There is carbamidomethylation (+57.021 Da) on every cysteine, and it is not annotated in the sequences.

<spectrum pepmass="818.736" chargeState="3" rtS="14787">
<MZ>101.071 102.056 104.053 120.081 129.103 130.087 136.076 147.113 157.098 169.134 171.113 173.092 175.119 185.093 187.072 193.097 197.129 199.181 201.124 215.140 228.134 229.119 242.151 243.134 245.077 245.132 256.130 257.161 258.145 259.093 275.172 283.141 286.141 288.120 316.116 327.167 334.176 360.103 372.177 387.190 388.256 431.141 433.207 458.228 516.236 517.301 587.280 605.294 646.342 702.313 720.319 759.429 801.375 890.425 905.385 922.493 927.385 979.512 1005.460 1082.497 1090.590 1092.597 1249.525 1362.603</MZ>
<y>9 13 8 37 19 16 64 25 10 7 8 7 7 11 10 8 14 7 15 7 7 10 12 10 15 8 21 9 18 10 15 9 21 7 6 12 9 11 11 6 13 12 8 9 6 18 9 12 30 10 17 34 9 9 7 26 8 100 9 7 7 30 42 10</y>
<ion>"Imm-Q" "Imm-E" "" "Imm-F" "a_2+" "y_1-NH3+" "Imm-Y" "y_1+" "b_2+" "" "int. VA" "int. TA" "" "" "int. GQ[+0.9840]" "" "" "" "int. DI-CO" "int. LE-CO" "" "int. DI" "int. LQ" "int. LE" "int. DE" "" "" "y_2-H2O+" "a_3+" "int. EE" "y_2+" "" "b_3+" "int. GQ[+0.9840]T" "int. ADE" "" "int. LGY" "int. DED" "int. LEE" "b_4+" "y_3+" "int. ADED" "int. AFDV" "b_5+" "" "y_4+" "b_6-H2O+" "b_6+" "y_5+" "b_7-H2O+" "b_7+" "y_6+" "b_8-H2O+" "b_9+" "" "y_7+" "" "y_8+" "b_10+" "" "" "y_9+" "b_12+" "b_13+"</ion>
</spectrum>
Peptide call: VGQ[+0.9840]TAFDVADEDILGYLEELQK 99%
Mods: deamidation on Q3
Calculated mass: 2453.1850 Da
Intensity explained: 84%
Protein: Protein phosphatase 1 regulatory subunit 12A (PPP1R12A, O14974)
Organism: Homo sapiens
Observed mass: 2453.186 Da
Residues the ladder does not order: V1-G2, V8-A9, E11-D12

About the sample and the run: This one is from Homo sapiens. Sample details: material: cells; extract: HLA class I bound peptides (immunoprecipitation); fraction: SCX fraction 1. Fragmentation technique: HCD.